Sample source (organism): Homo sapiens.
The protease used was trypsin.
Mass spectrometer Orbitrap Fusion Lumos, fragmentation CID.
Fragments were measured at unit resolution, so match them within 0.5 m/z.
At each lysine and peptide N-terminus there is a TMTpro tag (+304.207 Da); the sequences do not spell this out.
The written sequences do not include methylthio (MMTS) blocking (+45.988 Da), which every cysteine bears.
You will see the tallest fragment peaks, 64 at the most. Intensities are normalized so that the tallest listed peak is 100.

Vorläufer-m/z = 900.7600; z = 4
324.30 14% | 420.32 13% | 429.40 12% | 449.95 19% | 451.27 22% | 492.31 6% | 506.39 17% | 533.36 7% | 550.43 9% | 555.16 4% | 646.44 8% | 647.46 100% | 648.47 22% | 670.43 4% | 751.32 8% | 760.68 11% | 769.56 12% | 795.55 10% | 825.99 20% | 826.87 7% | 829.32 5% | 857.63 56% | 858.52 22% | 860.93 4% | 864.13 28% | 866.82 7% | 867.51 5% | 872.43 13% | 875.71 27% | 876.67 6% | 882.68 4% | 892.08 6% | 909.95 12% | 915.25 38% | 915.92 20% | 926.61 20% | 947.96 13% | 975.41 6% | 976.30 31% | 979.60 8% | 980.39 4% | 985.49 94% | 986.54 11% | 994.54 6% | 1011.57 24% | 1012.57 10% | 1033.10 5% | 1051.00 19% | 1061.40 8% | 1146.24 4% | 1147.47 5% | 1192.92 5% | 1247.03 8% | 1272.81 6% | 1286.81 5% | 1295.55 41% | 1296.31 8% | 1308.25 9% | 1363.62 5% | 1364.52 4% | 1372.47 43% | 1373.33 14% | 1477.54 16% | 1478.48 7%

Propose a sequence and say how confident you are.
* DIHLDLPSNNNLVSKDTEEPLPVK	confident, 99%

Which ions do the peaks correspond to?
- 451.27: y1
- 550.43: y2
- 647.46: y3
- 324.30: y3 2+
- 760.68: y4
- 857.63: y5
- 429.40: y5 2+
- 882.68: y10 2+
- 1146.24: y15 2+
- 1295.55: y18 2+
- 864.13: y18 3+
- 420.32: b1
- 533.36: b2
- 670.43: b3
- 449.95: b5 2+
- 1011.57: b6
- 506.39: b6 2+
- 769.56: b11 2+
- 825.99: b12 2+
- 875.71: b13 2+
- 1192.92: b16 2+
- 795.55: b16 3+
- 872.43: b18 3+
- 1372.47: b19 2+
- 915.25: b19 3+
- 1477.54: b21 2+
- 985.49: b21 3+
- 648.47: y3 13C
- 858.52: y5 13C
- 1012.57: b6 13C

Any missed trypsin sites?
1: after K15.

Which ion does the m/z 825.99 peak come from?
m/z 825.99: b12 2+, the first 12 residues (DIHLDLPSNNNL), charge 2+.

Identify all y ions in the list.
y1, y2, y3, y4, y5, y10, y15 and y18.